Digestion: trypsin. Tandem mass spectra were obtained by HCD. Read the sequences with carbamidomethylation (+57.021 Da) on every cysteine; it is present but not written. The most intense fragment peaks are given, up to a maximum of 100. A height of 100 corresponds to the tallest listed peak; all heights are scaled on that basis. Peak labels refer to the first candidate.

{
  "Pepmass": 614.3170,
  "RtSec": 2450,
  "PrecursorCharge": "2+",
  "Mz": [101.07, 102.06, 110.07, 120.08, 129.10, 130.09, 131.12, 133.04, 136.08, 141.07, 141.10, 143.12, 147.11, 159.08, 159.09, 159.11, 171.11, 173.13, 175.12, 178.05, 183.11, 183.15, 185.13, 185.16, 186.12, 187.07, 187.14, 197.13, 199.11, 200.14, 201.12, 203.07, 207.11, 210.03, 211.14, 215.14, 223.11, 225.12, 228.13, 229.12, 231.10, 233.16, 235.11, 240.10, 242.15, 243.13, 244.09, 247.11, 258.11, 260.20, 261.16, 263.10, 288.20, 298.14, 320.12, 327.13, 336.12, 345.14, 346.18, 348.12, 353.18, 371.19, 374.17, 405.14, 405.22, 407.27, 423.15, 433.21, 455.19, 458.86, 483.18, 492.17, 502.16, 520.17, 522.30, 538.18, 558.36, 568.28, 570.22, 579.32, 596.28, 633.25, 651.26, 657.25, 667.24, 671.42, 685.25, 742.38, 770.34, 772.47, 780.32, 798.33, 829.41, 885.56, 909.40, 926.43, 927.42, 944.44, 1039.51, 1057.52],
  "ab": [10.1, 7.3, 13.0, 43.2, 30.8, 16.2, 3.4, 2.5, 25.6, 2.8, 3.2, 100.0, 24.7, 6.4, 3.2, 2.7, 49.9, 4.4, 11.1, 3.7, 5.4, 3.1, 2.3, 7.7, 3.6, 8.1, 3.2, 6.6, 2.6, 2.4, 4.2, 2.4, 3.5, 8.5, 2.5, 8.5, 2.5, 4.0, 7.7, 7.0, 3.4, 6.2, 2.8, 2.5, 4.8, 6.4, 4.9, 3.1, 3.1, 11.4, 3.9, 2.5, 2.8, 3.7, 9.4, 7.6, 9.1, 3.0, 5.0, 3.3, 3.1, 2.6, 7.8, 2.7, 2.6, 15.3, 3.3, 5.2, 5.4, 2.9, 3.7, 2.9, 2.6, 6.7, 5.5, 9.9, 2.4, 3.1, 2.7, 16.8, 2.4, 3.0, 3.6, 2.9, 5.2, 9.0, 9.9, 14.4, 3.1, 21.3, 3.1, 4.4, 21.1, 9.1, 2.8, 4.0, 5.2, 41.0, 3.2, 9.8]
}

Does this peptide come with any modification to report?
Yes, namely deamidation on N4.

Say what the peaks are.
143.12 = a2 | 171.11 = b2 | 120.08 = F immonium | 944.44 = y8 | 129.10 = y1-H2O | 136.08 = Y immonium | 147.11 = y1 | 829.41 = y7 | 579.32 = y5 | 130.09 = y1-NH3 | 407.27 = y3 | 742.38 = y6 | 260.20 = y2 | 1057.52 = y9 | 320.12 = GDF internal | 336.12 = YGD internal | 229.12 = LN(deam) internal | 233.16 = FI-CO internal | 522.30 = y4 | 433.21 = GDFI internal | 927.42 = y8-NH3 | 201.12 = LN(deam)-CO internal | 926.43 = y8-H2O | 261.16 = FI internal | 483.18 = YGDF internal | 423.15 = N(deam)SYG internal | 1039.51 = y9-H2O | 235.11 = DF-CO internal | 263.10 = DF internal | 203.07 = N(deam)S internal

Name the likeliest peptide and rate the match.
AVLN(deam)SYGDFIK
Confidence in the match: 99%

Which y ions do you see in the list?
y1, y2, y3, y4, y5, y6, y7, y8 and y9.

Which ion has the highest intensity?
For m/z 143.12, the assignment is a2: the first 2 residues (AV), charge 1+, minus CO.